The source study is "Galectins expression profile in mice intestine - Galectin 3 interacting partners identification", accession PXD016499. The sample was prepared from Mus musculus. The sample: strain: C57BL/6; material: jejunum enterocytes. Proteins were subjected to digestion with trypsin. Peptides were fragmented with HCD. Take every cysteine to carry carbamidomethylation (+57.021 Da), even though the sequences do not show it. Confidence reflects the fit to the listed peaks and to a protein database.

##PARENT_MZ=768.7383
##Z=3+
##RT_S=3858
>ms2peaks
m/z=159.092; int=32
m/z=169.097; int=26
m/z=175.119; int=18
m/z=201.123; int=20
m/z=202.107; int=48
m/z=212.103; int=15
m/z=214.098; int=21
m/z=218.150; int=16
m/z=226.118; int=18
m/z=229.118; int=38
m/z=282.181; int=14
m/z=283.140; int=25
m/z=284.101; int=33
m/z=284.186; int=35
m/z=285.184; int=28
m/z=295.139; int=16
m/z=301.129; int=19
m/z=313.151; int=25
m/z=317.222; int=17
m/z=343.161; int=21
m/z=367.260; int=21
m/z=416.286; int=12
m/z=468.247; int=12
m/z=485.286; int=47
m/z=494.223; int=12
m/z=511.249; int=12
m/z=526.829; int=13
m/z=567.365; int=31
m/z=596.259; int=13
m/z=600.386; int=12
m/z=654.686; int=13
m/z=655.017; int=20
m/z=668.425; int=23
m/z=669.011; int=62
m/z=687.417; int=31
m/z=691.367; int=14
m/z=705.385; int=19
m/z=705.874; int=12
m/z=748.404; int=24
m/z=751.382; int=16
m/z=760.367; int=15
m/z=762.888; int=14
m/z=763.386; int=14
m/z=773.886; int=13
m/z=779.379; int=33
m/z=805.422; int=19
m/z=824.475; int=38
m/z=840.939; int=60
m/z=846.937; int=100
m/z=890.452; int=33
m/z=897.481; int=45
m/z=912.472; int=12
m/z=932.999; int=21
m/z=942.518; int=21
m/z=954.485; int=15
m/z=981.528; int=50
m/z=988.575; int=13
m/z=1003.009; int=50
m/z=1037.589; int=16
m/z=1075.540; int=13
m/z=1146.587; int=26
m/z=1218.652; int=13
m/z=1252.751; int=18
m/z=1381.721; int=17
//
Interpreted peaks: 218.150 is y2, 317.222 is y3, 416.286 is y4, 988.575 is y9, 1218.652 is y11, 1381.721 is y12, 691.367 is y12++, 805.422 is y14++, 840.939 is y15++, 897.481 is y16++, 932.999 is y17++, 981.528 is y18++, 654.686 is y18+++, 229.118 is b2, 343.161 is b3, 511.249 is b5, 494.223 is b5-NH3, 201.123 is a2, 282.181 is internal PAI, 283.140 is internal NPA, 468.247 is internal PAIAD, 655.017 is y18+++ iso1
Assignment: IDNPAIADIYTEHAHQVVVAK
Conf.: 0.99
Competing matches: none in contention
Modifications: none
Chemical formula: C103H162N28O32
Calculated monoisotopic mass: 2303.1910 Da
Share of listed intensity explained: 31%
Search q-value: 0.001
From protein: WD repeat-containing protein 1 (Wdr1, O88342)
Location: 45-65
Measured neutral mass: 2303.193 Da
Order taken from the database: I1-D2, D8-I9, T11-E12, H13-V17, A20-K21